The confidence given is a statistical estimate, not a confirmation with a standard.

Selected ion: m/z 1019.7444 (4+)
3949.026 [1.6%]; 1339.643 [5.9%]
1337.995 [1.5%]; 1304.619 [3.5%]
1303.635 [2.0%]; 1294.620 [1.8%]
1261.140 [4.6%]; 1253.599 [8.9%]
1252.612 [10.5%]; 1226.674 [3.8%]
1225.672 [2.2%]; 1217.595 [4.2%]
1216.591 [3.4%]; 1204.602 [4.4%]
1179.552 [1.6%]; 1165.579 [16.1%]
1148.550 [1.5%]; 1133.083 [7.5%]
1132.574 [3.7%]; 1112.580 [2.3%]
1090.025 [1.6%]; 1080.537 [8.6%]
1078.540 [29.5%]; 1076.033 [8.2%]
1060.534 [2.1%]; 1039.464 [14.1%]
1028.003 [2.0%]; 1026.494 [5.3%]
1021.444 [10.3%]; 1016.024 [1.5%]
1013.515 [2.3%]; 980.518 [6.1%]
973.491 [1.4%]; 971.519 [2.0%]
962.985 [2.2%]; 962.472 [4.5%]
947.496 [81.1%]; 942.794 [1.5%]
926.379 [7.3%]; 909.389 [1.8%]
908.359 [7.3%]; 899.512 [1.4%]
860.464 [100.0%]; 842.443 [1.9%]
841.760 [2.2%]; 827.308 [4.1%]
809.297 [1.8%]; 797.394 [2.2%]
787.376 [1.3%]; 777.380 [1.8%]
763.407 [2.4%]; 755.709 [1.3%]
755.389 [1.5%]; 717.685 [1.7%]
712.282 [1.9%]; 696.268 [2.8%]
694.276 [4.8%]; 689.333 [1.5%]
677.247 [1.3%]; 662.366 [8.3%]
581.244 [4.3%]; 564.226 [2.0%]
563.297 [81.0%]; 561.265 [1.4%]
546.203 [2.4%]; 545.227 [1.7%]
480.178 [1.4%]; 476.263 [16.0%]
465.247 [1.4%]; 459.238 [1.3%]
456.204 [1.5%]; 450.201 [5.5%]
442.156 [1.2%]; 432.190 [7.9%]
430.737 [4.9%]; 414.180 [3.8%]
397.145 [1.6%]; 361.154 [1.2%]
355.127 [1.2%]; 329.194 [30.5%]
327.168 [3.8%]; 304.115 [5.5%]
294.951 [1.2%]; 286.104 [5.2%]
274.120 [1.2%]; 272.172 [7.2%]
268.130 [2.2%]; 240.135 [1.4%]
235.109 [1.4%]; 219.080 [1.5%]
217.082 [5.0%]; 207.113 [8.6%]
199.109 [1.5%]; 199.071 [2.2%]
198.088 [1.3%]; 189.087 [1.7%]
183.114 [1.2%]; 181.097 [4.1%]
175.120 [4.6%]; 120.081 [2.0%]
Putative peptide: SFGSAMMDVLPASAPHQPVQVLSGLSESSSMSPTVSFGPR (99%)
Theoretical neutral mass: 4074.9489 Da; Precursor error: -0.1 ppm; Explained intensity: 83%; Cleavages seen: 26 of 39
Fragment matches: {"175.120": "y1", "272.172": "y2", "329.194": "y3", "476.263": "y4", "563.297": "y5", "662.366": "y6", "763.407": "y7", "860.464": "y8", "430.737": "y8^2", "947.496": "y9", "1078.540": "y10", "1165.579": "y11", "1252.612": "y12", "1339.643": "y13", "235.109": "b2", "450.201": "b5", "581.244": "b6", "712.282": "b7", "827.308": "b8", "926.379": "b9", "1039.464": "b10", "962.472": "b19^2", "1026.494": "b20^2", "1076.033": "b21^2", "1132.574": "b22^2", "1204.602": "b24^2", "1261.140": "b25^2", "459.238": "y4-NH3", "842.443": "y8-H2O", "465.247": "y9-H2O^2", "1060.534": "y10-H2O", "1148.550": "y11-NH3", "274.120": "b3-H2O", "361.154": "b4-H2O", "432.190": "b5-H2O", "694.276": "b7-H2O", "809.297": "b8-H2O", "908.359": "b9-H2O", "1021.444": "b10-H2O", "207.113": "a2", "181.097": "int. PT-H2O", "189.087": "int. SE-CO", "199.071": "int. SE-H2O", "199.109": "int. PT", "217.082": "int. SE", "219.080": "int. SM", "286.104": "int. SES-H2O", "304.115": "int. SES", "327.168": "int. PASA", "120.081": "immonium F", "1133.083": "b22^2 13C"}

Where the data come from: The sample derives from Homo sapiens. The proteins underwent trypsin digestion. Fragmentation = HCD.